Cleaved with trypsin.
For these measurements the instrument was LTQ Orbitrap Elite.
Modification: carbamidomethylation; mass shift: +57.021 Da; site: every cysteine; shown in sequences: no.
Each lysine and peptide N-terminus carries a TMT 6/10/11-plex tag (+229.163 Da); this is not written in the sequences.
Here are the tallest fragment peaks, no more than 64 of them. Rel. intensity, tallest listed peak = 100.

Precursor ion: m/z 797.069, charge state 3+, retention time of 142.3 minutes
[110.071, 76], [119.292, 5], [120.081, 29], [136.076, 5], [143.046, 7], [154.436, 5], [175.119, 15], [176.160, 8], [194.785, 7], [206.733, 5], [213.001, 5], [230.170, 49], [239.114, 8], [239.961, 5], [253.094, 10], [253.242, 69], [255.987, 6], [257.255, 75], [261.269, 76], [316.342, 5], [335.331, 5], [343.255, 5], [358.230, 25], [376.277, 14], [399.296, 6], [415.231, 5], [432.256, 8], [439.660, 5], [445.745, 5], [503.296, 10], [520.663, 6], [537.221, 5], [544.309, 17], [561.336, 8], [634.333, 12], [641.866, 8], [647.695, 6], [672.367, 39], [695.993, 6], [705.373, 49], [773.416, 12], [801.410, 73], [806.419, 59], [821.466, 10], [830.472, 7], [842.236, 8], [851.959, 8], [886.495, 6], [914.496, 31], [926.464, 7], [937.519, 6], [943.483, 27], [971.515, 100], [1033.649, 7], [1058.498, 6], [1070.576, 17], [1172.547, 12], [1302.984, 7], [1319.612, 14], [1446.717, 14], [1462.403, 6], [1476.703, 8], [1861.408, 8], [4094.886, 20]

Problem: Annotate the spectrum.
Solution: 175.119 = y1; 432.256 = y4; 503.296 = y5; 634.333 = y6; 705.373 = y7; 806.419 = y8; 943.483 = y9; 1058.498 = y10; 1172.547 = y11; 1319.612 = y12; 358.230 = b1; 544.309 = b2; 672.367 = b3; 801.410 = b4; 914.496 = b5; 971.515 = b6; 1070.576 = b7; 1446.717 = b10; 415.231 = y4-17; 773.416 = a4; 886.495 = a5; 239.114 = int(HT); 253.094 = int(DH); 110.071 = immonium H; 120.081 = immonium F; 230.170 = cleaved tag

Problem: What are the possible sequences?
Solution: QWQELGVFNDHTAMATGVR
Chance of being right: 99%

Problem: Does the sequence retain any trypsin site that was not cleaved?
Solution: Count: 0.

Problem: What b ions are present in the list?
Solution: b1, b2, b3, b4, b5, b6, b7 and b10.